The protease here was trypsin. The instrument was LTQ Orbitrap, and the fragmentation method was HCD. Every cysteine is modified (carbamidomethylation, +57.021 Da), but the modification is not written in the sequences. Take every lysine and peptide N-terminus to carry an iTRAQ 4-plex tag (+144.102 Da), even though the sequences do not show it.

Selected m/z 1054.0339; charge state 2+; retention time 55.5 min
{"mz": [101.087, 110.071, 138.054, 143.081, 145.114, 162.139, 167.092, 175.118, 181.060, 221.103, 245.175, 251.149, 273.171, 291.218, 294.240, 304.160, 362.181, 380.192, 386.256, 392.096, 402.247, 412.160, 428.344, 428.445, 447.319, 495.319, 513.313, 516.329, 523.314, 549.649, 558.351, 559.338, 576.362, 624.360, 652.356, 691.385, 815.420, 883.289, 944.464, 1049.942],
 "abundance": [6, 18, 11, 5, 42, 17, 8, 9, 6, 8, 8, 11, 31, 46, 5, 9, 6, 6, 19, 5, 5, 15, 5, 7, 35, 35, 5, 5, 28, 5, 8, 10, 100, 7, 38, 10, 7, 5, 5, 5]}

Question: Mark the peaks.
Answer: 576.362 -> y3 | 291.218 -> y1 | 652.356 -> b4 | 447.319 -> y2 | 495.319 -> a3 | 273.171 -> b1 | 523.314 -> b3 | 386.256 -> b2 | 110.071 -> H immonium | 691.385 -> y4 | 559.338 -> y3-NH3 | 245.175 -> a1 | 558.351 -> y3-H2O | 815.420 -> b5 | 624.360 -> a4 | 380.192 -> int(LHE) | 362.181 -> int(LHE-H2O) | 944.464 -> b6

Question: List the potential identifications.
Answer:
  QLHEYETELEDERK | secure, 99%

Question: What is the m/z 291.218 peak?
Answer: You are looking at y1 at m/z 291.218, which corresponds to the last residue (K), charge 1+.